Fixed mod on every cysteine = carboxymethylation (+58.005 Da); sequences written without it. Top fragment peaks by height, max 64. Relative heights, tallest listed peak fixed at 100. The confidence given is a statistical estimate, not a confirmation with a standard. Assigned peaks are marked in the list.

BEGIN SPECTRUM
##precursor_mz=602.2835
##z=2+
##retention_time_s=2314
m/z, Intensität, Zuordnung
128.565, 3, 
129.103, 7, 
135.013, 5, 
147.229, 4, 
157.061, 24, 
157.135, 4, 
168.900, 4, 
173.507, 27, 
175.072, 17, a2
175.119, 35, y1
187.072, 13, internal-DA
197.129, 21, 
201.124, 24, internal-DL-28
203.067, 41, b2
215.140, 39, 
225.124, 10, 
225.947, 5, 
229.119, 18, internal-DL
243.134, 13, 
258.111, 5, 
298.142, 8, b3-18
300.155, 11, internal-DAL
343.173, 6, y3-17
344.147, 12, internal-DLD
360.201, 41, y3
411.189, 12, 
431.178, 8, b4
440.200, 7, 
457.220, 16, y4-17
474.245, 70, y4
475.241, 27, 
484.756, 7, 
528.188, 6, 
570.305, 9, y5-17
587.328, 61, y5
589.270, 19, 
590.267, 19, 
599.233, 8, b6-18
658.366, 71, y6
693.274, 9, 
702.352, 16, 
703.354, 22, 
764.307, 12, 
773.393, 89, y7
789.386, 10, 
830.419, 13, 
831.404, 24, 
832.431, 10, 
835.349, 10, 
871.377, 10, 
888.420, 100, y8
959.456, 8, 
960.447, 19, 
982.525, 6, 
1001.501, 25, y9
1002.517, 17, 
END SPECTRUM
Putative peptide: SDLDDALNGQR
Est. probability: 0.99
PTMs: none
Elemental formula: C47H78N16O21
Theoretical neutral mass: 1202.5527 Da
Precursor error: -0.2 ppm
Bond coverage: 8 of 10
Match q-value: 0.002
From protein: Paramyosin (MEDL_24660, A0A8S3RM96)
Protein's organism: Mytilus edulis
Observed mass: 1202.552 Da
Termini: one end was not made by the enzyme

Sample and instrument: The sample was taken from Mytilus edulis. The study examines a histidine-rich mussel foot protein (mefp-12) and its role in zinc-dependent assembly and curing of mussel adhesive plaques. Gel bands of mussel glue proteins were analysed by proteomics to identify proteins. The proteins were cleaved with trypsin. Instrument | Orbitrap Fusion.